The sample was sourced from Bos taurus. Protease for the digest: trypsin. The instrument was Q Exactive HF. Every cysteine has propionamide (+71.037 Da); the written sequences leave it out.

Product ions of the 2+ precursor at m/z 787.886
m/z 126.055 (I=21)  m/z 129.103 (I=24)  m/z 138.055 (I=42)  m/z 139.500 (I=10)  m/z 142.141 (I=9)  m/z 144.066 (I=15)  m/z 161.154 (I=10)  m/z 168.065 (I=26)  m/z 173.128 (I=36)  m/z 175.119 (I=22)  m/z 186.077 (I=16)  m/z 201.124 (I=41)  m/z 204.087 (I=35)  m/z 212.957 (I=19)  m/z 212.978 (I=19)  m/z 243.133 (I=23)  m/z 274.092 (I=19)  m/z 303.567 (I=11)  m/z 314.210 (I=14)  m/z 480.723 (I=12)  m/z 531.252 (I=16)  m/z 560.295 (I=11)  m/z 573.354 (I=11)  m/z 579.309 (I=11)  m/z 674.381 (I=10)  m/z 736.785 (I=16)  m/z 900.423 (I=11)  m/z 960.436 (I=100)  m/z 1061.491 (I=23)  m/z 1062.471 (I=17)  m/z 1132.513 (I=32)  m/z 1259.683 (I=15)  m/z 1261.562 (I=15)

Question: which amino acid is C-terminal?
Arginine (R)

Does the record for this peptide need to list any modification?
No, none to report.

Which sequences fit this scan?
1. TVLEATPCEAGWAR (confident, 99%)

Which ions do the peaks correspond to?
175.119 = y1+, 560.295 = y5+, 960.436 = y8+, 480.723 = y8++, 1061.491 = y9+, 531.252 = y9++, 1132.513 = y10+, 1261.562 = y11+, 201.124 = b2+, 314.210 = b3+, 173.128 = a2+, 243.133 = internal LE

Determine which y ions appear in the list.
y1, y5, y8, y9, y10 and y11.

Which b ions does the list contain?
b2 and b3.

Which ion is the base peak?
The signal at m/z 960.436 is annotated y8+: the last 8 residues (PCEAGWAR), charge 1+.

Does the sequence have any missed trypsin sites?
None present.